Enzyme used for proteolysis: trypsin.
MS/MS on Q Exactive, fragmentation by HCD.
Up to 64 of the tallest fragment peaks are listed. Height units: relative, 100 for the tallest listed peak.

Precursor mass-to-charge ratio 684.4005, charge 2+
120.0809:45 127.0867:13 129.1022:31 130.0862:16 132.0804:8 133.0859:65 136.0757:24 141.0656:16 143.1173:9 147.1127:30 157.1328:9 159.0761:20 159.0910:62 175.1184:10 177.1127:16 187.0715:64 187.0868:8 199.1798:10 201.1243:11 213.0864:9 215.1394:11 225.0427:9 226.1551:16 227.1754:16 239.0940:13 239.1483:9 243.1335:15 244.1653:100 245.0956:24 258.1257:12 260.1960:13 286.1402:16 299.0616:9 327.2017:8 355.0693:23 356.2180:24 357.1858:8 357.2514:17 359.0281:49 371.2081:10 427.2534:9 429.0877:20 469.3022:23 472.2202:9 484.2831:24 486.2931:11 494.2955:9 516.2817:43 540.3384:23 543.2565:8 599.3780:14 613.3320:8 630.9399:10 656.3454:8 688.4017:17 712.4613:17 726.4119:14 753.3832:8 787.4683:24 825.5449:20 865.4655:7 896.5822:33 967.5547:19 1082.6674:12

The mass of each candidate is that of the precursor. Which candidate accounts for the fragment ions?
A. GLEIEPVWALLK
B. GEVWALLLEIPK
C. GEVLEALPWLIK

Best fit: B
Tally of matched b and y ions: 2 for A, 14 for B and 5 for C.

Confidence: near certain
Annotated peaks:
129.1022: y1-H2O
130.0862: y1-NH3
147.1127: y1
159.0761: a2
159.0910: immonium W
187.0715: b2
226.1551: y2-H2O
244.1653: y2
286.1402: b3
356.2180: internal LLE
357.2514: y3
371.2081: internal WAL
469.3022: internal LLLE
472.2202: b4
486.2931: y4
543.2565: b5
599.3780: y5
656.3454: b6
712.4613: y6
825.5449: y7
896.5822: y8
1082.6674: y9